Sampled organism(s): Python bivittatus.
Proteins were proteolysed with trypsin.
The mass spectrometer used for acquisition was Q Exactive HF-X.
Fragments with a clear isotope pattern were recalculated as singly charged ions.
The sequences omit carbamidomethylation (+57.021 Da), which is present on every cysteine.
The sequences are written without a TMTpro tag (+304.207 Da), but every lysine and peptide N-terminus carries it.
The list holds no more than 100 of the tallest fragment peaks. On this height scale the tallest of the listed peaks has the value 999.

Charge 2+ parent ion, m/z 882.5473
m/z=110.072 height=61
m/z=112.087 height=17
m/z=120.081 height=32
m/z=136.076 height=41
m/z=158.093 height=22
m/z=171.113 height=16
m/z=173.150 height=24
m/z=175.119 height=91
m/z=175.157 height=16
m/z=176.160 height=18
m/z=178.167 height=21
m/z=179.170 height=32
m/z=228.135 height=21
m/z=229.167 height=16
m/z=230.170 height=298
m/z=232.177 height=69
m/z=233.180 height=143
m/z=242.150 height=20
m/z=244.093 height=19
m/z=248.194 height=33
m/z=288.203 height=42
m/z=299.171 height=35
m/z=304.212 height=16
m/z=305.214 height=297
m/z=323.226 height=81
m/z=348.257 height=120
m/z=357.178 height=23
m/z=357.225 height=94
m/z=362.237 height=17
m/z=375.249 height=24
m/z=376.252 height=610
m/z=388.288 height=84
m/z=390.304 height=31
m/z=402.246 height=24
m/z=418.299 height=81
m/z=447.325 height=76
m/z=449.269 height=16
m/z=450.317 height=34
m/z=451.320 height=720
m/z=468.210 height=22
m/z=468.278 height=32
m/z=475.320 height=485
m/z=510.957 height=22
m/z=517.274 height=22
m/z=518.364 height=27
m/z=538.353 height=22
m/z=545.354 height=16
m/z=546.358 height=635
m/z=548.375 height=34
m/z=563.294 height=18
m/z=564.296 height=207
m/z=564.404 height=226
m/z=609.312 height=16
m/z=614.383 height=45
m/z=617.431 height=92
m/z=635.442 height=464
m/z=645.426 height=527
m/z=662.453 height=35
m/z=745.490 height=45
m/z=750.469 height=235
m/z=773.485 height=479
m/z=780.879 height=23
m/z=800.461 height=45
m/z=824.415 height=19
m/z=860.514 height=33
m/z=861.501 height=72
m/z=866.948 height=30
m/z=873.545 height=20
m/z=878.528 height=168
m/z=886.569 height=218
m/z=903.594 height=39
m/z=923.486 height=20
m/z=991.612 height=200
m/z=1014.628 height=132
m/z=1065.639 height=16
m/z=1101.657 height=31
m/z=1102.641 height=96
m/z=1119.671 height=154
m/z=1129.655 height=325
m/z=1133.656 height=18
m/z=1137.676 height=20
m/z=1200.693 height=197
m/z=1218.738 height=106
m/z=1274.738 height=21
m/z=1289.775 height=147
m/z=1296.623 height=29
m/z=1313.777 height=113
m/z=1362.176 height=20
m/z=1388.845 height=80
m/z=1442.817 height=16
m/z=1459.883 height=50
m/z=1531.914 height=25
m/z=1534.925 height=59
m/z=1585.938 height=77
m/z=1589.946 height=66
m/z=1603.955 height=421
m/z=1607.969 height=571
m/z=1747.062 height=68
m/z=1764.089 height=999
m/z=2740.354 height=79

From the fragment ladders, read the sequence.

The uncharged mass of the precursor at m/z 882.5473 (2+) is 1763.080 Da.

The y-ion series, read from the C-terminus, with a start of 19.018 (water plus a proton):
y1 451.320: +432.302 = K(+304.21)
y2 564.404: +113.084 = L/I
y3 635.442: +71.038 = A
y4 750.469: +115.027 = D
y5 878.528: +128.059 = Q
y6 991.612: +113.084 = L/I
y7 1119.671: +128.059 = Q
y8 1218.738: +99.067 = V
y9 1289.775: +71.037 = A
y10 1388.845: +99.070 = V
What remains between the final y ion and the whole peptide (MH+)? 375.24 = A with the terminal +304.21

b-ion ladder, read starting at the N-terminus, from a single proton (1.007):
b1 376.252: +375.245 = A with the terminal +304.21
b2 475.320: +99.068 = V
b3 546.358: +71.038 = A
b4 645.426: +99.068 = V
b5 773.485: +128.059 = Q
b6 886.569: +113.084 = L/I
b7 1014.628: +128.059 = Q
b8 1129.655: +115.027 = D
b9 1200.693: +71.038 = A
b10 1313.777: +113.084 = L/I
From the last b ion up to MH+ less water: 432.30 = K(+304.21)

The spectrum is assigned to AVAVQLQDALK, calculated mass 1763.080 Da. The steps do not tell L from I, so the letters chosen there are not shown by the ladders.

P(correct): 99%
Fragment annotation: VA internal 171.113 | VQ internal 228.135 | QL internal 242.150 | QD internal 244.093 | AVQ internal 299.171 | tag ion 305.214 | a1 348.257 | LQD internal 357.178 | b1 376.252 | a2 447.325 | y1 451.320 | b2 475.320 | a3 518.364 | b3 546.358 | y2 564.404 | y3-18 617.431 | y3 635.442 | b4 645.426 | a5 745.490 | y4 750.469 | b5 773.485 | y5-18 860.514 | y5-17 861.501 | precursor-18^2 873.545 | y5 878.528 | b6 886.569 | y6 991.612 | b7 1014.628 | y7-18 1101.657 | y7-17 1102.641 | y7 1119.671 | b8 1129.655 | b9 1200.693 | y8 1218.738 | y9 1289.775 | b10 1313.777 | y10 1388.845 | precursor 1764.089